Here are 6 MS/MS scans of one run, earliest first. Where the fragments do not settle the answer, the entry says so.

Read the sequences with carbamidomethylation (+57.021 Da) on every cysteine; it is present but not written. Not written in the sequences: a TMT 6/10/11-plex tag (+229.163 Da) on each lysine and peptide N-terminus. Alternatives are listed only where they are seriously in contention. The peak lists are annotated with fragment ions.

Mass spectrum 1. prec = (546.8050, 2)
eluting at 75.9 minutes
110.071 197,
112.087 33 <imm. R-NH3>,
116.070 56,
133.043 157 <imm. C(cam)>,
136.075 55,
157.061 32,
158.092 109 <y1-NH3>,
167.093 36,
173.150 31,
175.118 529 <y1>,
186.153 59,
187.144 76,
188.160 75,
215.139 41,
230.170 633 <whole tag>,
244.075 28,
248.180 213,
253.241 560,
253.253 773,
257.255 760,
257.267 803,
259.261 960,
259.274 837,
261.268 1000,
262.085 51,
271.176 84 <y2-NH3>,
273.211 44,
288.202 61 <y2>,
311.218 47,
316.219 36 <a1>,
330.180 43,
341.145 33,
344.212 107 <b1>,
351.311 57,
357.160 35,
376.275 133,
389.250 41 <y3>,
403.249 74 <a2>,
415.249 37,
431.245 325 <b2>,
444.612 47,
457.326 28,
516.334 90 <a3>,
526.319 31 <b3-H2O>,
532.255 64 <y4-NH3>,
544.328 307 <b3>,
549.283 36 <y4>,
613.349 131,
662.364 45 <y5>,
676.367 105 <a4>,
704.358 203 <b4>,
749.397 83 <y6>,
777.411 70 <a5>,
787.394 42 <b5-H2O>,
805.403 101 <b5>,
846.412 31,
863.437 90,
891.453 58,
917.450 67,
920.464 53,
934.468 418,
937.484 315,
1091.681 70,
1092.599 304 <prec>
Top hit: NSLCTLR 95%

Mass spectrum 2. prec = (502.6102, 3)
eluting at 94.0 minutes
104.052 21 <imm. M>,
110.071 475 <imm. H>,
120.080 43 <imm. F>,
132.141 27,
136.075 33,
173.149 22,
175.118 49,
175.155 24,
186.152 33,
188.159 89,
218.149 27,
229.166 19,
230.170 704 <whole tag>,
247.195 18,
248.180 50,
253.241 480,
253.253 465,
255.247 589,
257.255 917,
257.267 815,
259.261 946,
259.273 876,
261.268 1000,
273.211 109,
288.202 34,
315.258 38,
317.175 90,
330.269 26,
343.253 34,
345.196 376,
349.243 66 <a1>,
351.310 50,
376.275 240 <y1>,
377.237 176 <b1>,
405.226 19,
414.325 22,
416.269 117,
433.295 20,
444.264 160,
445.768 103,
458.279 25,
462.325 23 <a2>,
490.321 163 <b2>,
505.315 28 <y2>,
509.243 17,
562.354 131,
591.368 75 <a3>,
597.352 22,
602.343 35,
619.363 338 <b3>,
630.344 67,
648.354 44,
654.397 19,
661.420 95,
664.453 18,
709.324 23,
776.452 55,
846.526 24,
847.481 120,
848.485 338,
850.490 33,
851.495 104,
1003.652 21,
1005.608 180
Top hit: FLEHMNEK 30%

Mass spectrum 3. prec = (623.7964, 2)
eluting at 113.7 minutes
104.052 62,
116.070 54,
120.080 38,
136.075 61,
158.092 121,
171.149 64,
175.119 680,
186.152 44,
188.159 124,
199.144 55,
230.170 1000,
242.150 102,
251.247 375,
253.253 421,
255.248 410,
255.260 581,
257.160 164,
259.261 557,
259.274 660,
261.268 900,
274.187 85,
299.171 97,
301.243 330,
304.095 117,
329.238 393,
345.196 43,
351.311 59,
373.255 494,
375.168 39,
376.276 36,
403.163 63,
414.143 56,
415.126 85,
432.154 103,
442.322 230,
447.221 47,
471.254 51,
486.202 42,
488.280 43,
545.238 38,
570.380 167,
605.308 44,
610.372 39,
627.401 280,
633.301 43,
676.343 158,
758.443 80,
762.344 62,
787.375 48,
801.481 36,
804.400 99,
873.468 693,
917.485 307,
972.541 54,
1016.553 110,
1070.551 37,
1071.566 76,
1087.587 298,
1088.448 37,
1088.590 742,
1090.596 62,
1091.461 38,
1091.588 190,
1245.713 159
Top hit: unknown
Some peaks fit a peptide that may have been co-isolated: VLQGMDVVR [z=2] - y1 175.12, y2 274.19, y3 373.26, b2 442.32, y4 488.28, b3 570.38, b4 627.40, y6 676.34, b5 758.44, y7 804.40, b6 873.47, y8 917.49, b7 972.54

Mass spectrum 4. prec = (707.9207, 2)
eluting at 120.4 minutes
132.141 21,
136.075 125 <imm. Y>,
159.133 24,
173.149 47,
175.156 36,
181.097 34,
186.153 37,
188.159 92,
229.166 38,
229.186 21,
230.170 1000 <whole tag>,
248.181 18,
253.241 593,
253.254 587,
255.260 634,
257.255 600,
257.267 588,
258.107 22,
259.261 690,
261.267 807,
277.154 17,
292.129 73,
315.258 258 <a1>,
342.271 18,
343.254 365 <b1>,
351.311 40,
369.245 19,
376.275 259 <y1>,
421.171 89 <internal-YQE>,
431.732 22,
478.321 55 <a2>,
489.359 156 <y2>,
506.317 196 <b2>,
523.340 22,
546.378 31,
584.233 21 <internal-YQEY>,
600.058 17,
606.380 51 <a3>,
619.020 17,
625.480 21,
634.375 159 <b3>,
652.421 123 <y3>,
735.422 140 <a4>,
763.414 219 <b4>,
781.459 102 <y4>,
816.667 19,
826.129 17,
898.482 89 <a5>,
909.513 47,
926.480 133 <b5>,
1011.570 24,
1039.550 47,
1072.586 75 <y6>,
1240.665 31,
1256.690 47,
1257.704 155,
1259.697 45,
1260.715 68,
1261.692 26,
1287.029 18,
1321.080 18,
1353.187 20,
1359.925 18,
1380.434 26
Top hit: LYQEYLK 90%

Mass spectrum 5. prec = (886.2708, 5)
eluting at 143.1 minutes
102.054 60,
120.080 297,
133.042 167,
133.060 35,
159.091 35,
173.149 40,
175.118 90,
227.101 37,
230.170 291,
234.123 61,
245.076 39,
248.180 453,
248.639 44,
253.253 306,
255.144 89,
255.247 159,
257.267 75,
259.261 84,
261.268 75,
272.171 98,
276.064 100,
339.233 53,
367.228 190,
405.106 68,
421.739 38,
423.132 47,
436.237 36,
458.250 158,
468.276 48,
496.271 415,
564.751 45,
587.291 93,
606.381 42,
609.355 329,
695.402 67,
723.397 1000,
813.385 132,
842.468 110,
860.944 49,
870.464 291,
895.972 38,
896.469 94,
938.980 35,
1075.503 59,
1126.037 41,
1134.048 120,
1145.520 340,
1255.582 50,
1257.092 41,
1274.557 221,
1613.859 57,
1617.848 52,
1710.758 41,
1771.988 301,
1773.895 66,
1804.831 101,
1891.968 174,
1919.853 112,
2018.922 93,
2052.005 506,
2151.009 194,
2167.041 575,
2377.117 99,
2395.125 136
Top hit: unknown

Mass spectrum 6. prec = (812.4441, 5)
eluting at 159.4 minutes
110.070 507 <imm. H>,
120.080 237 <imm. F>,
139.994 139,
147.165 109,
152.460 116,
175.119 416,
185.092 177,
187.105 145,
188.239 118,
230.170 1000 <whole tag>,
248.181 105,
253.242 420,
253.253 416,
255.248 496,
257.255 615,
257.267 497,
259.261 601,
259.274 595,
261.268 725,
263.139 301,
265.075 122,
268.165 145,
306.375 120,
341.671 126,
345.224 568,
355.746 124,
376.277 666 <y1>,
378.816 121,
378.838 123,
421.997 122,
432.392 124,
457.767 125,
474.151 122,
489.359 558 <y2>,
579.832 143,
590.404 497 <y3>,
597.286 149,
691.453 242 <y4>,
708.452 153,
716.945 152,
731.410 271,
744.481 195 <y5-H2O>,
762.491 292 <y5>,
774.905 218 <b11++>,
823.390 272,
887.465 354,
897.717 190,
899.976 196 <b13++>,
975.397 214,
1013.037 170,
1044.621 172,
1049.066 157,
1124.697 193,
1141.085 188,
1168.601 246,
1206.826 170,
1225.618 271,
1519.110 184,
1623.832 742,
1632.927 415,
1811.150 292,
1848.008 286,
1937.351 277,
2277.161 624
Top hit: RQPFTQVAFDEIHLKEDIEEDPSLATTLK 90%

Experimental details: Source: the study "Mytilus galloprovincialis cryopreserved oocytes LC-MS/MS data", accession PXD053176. This one is from Mytilus galloprovincialis. Sample details: material: oocytes; multiplexed conditions: seawater control, DMSO 1.5 M, ethylene glycol 1.5 M, each cryoprotectant with flash freezing or monitored slow freezing; fraction: 5. enzyme=trypsin. Instrument = LTQ Orbitrap Elite.